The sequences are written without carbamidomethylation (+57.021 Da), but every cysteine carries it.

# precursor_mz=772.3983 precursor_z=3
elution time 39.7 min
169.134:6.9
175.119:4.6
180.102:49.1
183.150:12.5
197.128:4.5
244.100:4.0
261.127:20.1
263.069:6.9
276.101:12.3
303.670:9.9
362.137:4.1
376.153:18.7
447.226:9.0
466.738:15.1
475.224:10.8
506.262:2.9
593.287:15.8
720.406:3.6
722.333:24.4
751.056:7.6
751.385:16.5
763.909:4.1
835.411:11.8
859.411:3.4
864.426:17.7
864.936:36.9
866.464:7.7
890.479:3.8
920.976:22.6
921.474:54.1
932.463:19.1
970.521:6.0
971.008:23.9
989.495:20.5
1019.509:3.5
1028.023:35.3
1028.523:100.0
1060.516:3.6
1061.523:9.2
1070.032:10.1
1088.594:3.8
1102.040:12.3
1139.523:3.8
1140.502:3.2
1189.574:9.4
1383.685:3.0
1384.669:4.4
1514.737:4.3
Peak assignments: y1 at 175.119; b2-CH4SO at 197.128; b2 at 261.127; M[+15.9949]DV internal at 362.137; b3 at 376.153; a4 at 447.226; y8^2 at 466.738; b4 at 475.224; y4 at 506.262; y5 at 593.287; y6 at 722.333; parent-CH4SO^3 at 751.056; parent-CH4SO^3 13C at 751.385; y7 at 835.411; y16^2 at 864.426; y17^2 at 920.976; y8 at 932.463; y18^2 at 970.521; y9 at 989.495; y19-NH3^2 at 1019.509; y19^2 at 1028.023; y10 at 1060.516; y11 at 1189.574; b13 at 1383.685; y14 at 1514.737
Ranked matches:
1. IM[+15.9949]DVLGRPIDEAGPIESETTR (prob. 90%)
PTMs: oxidation on M2; Formula: C97H163N27O36S; Theoretical neutral mass: 2314.1475 Da; Precursor mass error: +11.0 ppm; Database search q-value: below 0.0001; Observed mass: 2314.173 Da

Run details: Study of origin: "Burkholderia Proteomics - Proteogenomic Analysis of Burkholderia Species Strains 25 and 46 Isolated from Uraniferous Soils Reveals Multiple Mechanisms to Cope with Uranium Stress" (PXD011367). Species of origin: Burkholderia sp. H5.7(2011). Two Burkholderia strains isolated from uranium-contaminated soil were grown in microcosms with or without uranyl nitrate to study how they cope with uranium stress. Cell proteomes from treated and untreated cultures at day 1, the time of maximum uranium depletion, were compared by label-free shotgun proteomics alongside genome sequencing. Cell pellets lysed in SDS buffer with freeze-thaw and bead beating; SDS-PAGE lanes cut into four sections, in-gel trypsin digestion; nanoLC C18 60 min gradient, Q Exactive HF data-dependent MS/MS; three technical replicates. Sample details: strain: SRS-46; genome: SAMN08567954; material: cells; treatment: uranyl nitrate; dose: 1000 µM uranium; time: 1 day; medium: 4 M medium with 0.04% yeast extract. The peptides come from proteins digested with trypsin.